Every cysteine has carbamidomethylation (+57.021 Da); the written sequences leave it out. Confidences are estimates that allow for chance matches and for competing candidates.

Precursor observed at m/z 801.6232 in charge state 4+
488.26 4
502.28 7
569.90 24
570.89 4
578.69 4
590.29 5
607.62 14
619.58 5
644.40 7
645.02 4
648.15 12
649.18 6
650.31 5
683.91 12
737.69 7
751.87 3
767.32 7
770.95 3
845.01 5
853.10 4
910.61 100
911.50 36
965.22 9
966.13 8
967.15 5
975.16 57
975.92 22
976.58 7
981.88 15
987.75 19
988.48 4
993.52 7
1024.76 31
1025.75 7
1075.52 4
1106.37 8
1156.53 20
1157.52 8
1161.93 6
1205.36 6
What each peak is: 910.61 [y15 2+], 607.62 [y15 3+], 975.16 [y16 2+], 1024.76 [y17 2+], 1106.37 [y18 2+], 1205.36 [y20 2+], 648.15 [b5], 993.52 [b8], 987.75 [b24 3+], 502.28 [b4-NH3], 1156.53 [b9 or y19 2+], 649.18 [b5 isotope]
Best candidate: (+27.99)-HQPQEFPTYVEPTNDEICEAFRKDPK 35%; alternatively another sequence or form 65%

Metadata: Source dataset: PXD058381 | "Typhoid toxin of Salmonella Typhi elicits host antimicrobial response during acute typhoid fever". The sample comes from Homo sapiens. The sample: material: blood plasma, immunodepleted of 14 abundant proteins. The peptides result from digestion with trypsin. Instrument used: LTQ Orbitrap Elite. Fragmentation used: CID. Fragment tolerance: 0.5 m/z.